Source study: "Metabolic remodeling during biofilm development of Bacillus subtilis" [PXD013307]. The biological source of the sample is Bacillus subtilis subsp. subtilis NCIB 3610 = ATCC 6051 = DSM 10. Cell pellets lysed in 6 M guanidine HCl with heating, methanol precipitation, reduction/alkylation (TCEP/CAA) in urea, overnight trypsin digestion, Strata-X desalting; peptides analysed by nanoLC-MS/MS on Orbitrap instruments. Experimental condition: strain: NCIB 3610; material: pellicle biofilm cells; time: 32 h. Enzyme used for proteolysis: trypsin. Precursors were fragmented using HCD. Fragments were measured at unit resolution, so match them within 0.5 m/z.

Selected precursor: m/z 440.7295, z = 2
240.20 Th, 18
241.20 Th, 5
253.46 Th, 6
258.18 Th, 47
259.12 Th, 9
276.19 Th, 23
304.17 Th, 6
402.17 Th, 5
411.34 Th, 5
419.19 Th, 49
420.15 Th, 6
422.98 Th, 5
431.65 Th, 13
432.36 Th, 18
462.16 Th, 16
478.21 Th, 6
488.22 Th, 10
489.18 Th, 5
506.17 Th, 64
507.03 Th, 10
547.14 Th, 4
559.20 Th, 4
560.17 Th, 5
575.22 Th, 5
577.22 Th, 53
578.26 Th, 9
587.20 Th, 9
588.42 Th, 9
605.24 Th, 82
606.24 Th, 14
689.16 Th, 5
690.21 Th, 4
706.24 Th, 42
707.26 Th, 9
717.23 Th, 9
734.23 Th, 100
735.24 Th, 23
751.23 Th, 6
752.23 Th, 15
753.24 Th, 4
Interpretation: RFDSVEK, confident
Monoisotopic mass: 879.4450 Da; Intensity explained: 70%; Bond coverage: 5 of 6; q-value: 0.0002; Protein: Uncharacterized protein (zpaI, S5DTL1); Location: 26-32; Order not fixed by the main ion series: R1-F2
Annotated peaks: 276.19 -> y2 or a2, 304.17 -> b2, 402.17 -> b3-NH3, 419.19 -> b3, 420.15 -> b3 isotope, 431.65 -> p-H2O++, 462.16 -> y4, 478.21 -> a4, 488.22 -> b4-H2O, 506.17 -> b4, 507.03 -> b4 isotope, 559.20 -> y5-H2O, 560.17 -> y5-NH3, 577.22 -> y5, 578.26 -> y5 isotope, 587.20 -> b5-H2O, 605.24 -> b5, 606.24 -> b5 isotope, 717.23 -> b6-NH3, 734.23 -> b6, 735.24 -> b6 isotope